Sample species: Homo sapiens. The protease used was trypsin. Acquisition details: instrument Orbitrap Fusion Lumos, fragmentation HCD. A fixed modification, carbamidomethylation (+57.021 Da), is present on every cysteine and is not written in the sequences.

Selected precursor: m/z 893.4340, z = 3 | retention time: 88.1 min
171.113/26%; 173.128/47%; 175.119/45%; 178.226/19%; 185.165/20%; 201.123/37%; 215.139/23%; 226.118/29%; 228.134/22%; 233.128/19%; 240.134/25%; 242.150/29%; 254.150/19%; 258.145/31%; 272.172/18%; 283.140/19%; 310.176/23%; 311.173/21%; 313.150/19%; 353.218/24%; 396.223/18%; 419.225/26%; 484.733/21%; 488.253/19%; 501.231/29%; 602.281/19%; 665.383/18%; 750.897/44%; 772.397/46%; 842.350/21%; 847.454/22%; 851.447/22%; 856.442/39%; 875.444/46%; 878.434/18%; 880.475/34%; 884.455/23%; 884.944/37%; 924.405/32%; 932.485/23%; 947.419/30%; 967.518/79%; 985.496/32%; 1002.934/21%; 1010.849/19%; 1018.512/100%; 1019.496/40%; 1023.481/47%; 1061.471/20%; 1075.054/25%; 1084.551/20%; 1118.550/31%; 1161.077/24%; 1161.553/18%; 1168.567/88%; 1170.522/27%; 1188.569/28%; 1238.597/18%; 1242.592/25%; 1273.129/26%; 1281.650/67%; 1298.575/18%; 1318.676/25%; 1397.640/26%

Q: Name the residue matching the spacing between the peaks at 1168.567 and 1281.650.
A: The gap comes to 113.083. The residue that fits is leucine or isoleucine (L/I), residue mass 113.084.

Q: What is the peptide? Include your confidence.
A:
* KEDQPYYVM[Oxidation]QVICQSQLEIYK (99%)

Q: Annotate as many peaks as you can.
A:
240.13,b2-H2O
258.15,b2
310.18,y2
488.25,M[Oxidation]QVI internal
501.23,b4
665.38,y5
880.48,y7
924.41,b7
1023.48,b8
1168.57,y9
1170.52,b9
1281.65,y10
1298.58,b10
1397.64,b11

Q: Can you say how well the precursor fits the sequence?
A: By calculation the m/z is 893.4329, which means an error of +1.3 ppm.

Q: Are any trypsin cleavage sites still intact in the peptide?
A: Uncut after K1; total 1.